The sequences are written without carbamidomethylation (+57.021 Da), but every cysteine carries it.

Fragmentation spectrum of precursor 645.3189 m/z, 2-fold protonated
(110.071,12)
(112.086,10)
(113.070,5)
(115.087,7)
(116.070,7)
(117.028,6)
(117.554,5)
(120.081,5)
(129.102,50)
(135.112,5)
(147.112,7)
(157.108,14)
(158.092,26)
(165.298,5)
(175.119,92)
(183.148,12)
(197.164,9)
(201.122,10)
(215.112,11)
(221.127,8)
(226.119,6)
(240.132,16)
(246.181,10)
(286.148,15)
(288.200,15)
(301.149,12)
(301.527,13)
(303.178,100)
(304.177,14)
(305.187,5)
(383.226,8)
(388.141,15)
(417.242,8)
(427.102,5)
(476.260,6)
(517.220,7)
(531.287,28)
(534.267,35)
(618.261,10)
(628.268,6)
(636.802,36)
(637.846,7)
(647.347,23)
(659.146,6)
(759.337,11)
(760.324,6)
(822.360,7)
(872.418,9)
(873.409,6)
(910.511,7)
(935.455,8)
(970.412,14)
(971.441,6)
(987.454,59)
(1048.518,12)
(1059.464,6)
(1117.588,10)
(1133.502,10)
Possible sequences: {"RACEELIDAGR": "99%"}
Precursor mass error: +3.0 ppm | Intensity explained: 49% | Cleavages seen: 5 of 10 | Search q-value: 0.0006 | Observed mass: 1288.623 Da | Stretches of unproven order: R1-E4, E5-L6, A9-G10
Assigned peaks:
y1	175.119
y3	303.178
y5	531.287
b4	517.220
b6	759.337
b7	872.418
b8	987.454
y1-H2O	157.108
y1-NH3	158.092
y2-NH3	215.112
y3-NH3	286.148
b8-NH3	970.412
parent-NH3(2+)	636.802
immonium R-NH3	112.086

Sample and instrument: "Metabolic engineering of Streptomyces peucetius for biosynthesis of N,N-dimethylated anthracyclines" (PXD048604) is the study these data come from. Sample organism: Streptomyces peucetius subsp. caesius. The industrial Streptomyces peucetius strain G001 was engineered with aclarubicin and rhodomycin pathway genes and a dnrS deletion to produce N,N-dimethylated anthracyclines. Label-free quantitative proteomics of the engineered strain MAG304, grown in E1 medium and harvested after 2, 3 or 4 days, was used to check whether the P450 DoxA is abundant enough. Biomass lysed in SDS buffer, chloroform-methanol precipitation, RapiGest, DTT/iodoacetamide, trypsin digestion, StageTip C18 desalting; nanoLC (HSS T3 C18) on Q Exactive HF, positive DDA, MaxQuant LFQ. Proteolysis: trypsin. Data were collected with HCD fragmentation on Q Exactive HF.